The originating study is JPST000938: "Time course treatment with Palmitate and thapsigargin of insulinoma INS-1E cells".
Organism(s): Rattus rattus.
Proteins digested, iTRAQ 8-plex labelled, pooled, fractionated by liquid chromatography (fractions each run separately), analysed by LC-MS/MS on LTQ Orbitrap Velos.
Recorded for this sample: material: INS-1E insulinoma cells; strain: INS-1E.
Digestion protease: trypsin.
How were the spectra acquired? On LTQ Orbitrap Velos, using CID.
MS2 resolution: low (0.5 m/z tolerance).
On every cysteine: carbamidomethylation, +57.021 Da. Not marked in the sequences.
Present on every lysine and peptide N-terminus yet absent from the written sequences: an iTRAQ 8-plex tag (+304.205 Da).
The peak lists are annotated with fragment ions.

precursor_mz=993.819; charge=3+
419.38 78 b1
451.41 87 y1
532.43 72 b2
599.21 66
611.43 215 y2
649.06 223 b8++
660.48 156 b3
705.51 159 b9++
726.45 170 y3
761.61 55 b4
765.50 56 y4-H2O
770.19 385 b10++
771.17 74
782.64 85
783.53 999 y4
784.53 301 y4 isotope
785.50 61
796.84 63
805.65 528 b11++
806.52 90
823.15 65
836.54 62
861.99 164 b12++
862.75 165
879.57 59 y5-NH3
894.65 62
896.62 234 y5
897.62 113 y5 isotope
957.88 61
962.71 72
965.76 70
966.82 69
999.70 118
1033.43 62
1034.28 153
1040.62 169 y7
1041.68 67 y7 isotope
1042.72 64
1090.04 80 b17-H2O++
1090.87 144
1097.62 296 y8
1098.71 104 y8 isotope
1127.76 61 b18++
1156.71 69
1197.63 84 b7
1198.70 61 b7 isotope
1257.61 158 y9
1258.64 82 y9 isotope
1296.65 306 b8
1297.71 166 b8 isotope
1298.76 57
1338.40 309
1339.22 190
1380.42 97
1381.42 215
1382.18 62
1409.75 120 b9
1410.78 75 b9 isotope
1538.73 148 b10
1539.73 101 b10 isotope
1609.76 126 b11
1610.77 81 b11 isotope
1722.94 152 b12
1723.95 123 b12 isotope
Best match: NLQTCM(+15.99)EVLEALCGGSLGDCK
P(correct): 99%
Other candidates: none in contention
Mods: oxidation on M6; Elemental formula: C108[13C]14H207N33[15N]2O42S4; Matched intensity: 72%; Bond coverage: 17 of 20; Neutral mass: 2978.435 Da